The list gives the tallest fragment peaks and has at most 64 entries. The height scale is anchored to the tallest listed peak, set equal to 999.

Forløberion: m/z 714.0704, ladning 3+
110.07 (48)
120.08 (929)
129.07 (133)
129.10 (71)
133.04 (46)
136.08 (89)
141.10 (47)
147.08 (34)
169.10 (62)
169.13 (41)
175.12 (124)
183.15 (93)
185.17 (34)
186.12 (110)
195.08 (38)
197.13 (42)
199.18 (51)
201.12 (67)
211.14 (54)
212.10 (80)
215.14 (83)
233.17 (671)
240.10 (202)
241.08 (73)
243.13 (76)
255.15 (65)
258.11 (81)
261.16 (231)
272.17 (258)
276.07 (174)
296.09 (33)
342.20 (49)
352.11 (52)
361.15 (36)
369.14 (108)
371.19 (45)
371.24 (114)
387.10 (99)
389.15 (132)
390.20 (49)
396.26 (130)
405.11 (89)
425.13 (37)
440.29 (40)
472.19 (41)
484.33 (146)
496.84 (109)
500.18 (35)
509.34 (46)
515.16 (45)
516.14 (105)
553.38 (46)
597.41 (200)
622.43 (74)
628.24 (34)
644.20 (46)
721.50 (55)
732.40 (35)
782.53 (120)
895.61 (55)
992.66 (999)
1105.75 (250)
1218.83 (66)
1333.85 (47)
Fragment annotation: 175.12 -> y_1 | 272.17 -> y_2 | 371.24 -> y_3 | 186.12 -> y_3^2 | 484.33 -> y_4 | 597.41 -> y_5 | 782.53 -> y_6 | 895.61 -> y_7 | 992.66 -> y_8 | 496.84 -> y_8^2 | 1105.75 -> y_9 | 553.38 -> y_9^2 | 1218.83 -> y_10 | 1333.85 -> y_11 | 261.16 -> b_2 | 390.20 -> b_3 | 255.15 -> y_2-17 | 233.17 -> a_2 | 169.13 -> int VP-28 | 183.15 -> int LP-28 | 197.13 -> int VP | 211.14 -> int LP | 215.14 -> int LE-28 | 240.10 -> int EQ-18 | 243.13 -> int LE | 258.11 -> int EQ | 276.07 -> int C(cam)D | 342.20 -> int DIL | 371.19 -> int LEQ | 387.10 -> int EC(cam)D-18 | 389.15 -> int C(cam)DI | 396.26 -> int PLK(cam) | 405.11 -> int EC(cam)D | 509.34 -> int LPLK(cam) | 622.43 -> int PLK(cam)LL | 721.50 -> int PLK(cam)LLV | 120.08 -> imm. F | 133.04 -> imm. C(cam)
Sequence: FLEQEC(cam)DILPLK(cam)LLVPR
Match confidence: fairly confident
Modified residues: carbamidomethylation on C6 and carbamidomethylation on K12; Molecular formula: C98H162N24O27S; Error: +6.1 ppm; Share of listed intensity explained: 81%; Bond coverage: 13 of 16; Species: Mus musculus; Observed mass: 2139.189 Da; Residues the ladder does not order: F1-L2, Q4-C6

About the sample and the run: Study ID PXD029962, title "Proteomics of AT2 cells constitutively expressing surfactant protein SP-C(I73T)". Species: Mus musculus. Recorded for this sample: strain: C57BL/6J; material: isolated lung alveolar type 2 cells; genotype: Sftpc I73T knock-in (I73T/CreERT). Peptides were generated by digestion with trypsin. MS/MS on Q Exactive HF, fragmentation by HCD.